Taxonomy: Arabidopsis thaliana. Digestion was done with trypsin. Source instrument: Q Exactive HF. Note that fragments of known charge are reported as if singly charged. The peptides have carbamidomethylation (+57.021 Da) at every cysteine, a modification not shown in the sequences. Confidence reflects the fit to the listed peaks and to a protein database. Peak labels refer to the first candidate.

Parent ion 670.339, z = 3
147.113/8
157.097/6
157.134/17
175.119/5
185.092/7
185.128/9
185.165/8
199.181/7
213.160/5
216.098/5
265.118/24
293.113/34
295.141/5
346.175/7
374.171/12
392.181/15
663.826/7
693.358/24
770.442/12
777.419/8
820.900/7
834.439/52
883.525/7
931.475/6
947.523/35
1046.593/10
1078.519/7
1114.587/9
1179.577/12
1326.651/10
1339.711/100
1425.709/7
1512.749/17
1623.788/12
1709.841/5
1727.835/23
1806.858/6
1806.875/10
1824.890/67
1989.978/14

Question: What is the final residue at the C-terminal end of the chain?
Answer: Lysine, K.

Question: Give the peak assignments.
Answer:
- 147.113: y1 +K
- 693.358: y6
- 1078.519: y9 +FTH
- 1179.577: y10 +T
- 1326.651: y11 +F
- 663.826: y11++
- 1425.709: y12 +V
- 1512.749: y13 +S
- 820.900: y14++ +Q
- 1727.835: y15 +S
- 1824.890: y16 +P
- 185.128: b2 +LA
- 931.475: b9
- 1623.788: y14-NH3
- 1709.841: y15-H2O
- 1806.875: y16-H2O
- 157.134: a2

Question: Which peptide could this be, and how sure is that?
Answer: LAPSQSVFTFTHPNFSTK (prob. 90%)

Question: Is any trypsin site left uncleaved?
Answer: None were missed.

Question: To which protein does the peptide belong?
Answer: Protein arginine N-methyltransferase 1.5 (PMRT15, Q8GWT4), residues 514 to 531; number of other genes with the same peptide: 1.

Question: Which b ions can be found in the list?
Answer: b2 and b9.

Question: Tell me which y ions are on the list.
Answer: y1, y6, y9, y10, y11, y12, y13, y14, y15 and y16.